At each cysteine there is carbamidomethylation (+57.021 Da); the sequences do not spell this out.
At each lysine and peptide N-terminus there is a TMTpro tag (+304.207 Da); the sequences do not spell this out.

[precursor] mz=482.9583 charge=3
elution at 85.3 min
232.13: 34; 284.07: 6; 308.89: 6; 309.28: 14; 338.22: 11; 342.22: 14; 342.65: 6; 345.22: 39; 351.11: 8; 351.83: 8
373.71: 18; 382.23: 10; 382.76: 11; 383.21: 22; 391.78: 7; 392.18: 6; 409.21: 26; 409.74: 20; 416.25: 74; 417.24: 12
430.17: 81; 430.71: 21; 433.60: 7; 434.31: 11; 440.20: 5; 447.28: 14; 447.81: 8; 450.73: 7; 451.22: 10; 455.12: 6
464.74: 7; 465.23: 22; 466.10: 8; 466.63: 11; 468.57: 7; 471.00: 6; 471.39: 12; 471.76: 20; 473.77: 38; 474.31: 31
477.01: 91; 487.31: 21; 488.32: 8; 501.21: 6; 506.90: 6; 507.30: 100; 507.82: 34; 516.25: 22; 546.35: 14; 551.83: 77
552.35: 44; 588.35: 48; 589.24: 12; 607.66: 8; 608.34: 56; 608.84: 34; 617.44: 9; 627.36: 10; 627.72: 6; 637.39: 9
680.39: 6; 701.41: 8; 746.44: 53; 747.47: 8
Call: AVAAELTAALGR - firm, 99%
Intensity explained: 59% | Protein match: Carrier domain-containing protein (KY5_2298c, A0A291Q723) | Observed mass: 1445.853 Da | Order taken from the database: A1-A3, G11-R12
Fragment ions: 232.13 -> y2; 345.22 -> y3; 416.25 -> y4; 487.31 -> y5; 588.35 -> y6; 701.41 -> y7; 451.22 -> y9++; 546.35 -> b3; 617.44 -> b4; 746.44 -> b5; 430.17 -> b6++; 516.25 -> b8++; 551.83 -> b9++; 608.34 -> b10++; 471.76 -> b7-H2O++; 507.30 -> b8-H2O++; 447.28 -> a2; 477.01 -> precursor-H2O+++; 417.24 -> y4 isotope; 488.32 -> y5 isotope; 589.24 -> y6 isotope; 747.47 -> b5 isotope

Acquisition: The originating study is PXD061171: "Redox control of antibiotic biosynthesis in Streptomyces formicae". Sample source (organism): Streptomyces formicae. Sample details: material: whole-cell biomass; medium: SFM agar; time: 5 days growth. Enzymatic digestion was performed using trypsin. Instrument: Orbitrap Eclipse (fragmentation by CID). Fragment tolerance: 0.5 m/z.